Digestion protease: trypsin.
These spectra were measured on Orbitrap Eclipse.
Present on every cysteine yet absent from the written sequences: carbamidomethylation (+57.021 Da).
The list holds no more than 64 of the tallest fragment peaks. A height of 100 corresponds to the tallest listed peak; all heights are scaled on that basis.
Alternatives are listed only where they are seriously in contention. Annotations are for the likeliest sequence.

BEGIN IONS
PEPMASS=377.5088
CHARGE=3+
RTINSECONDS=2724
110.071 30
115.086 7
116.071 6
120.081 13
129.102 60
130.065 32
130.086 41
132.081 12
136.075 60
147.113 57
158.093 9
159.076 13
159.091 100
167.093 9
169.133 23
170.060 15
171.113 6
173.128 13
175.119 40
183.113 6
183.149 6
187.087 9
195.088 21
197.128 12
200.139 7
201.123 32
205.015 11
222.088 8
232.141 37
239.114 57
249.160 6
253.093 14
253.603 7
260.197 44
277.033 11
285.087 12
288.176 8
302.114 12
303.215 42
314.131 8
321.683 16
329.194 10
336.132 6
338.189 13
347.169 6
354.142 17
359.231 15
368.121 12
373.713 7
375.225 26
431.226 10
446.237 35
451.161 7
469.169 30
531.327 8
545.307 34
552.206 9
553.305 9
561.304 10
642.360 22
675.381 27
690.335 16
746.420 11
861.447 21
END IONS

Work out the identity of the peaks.
110.07	immonium H
129.10	y1-H2O
130.09	y1-NH3
147.11	y1
159.09	immonium W
239.11	b2
260.20	y2
336.13	b3-H2O
354.14	b3
368.12	internal-HDD
375.23	y3
451.16	b4-H2O
469.17	b4
552.21	b5-H2O
561.30	y4

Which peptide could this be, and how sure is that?
THDDTWDIK [99%]